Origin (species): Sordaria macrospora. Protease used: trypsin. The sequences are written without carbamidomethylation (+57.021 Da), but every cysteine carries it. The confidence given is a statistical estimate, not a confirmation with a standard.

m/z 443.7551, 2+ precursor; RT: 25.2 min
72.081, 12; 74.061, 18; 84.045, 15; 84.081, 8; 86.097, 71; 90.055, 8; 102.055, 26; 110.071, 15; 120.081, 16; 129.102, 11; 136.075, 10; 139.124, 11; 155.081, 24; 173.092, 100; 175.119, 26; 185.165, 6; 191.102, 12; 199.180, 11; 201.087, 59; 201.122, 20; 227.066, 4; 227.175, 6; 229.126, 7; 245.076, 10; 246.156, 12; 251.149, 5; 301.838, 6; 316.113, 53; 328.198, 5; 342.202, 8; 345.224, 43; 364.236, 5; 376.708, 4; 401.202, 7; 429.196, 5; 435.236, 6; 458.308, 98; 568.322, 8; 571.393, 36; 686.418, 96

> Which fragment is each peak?
y1+	175.119
y2+	246.156
y3+	345.224
y4+	458.308
y5+	571.393
y6+	686.418
b2+	201.087
b3+	316.113
b4+	429.196
y2-NH3+	229.126
y3-NH3+	328.198
a2+	173.092
a4+	401.202
precursor-NH3++	435.236
int II-CO	199.180
int ED-H2O	227.066
int II	227.175
int ED	245.076
int DII	342.202
imm(V)	72.081
imm(E-H2O)	84.045
imm(L/I)	86.097
imm(E)	102.055

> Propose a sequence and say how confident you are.
AEDIIVAR (very high)

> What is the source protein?
Protein kinase C-like (SMACR_04666, A0A8S8ZTD4), residues 280 to 287.

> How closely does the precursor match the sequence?
Since the calculated m/z is 443.7533, the error works out to +4.1 ppm.

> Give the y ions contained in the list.
y1, y2, y3, y4, y5 and y6.

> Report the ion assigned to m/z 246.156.
m/z 246.156 is assigned as y2+, that is, the last 2 residues (AR), charge 1+.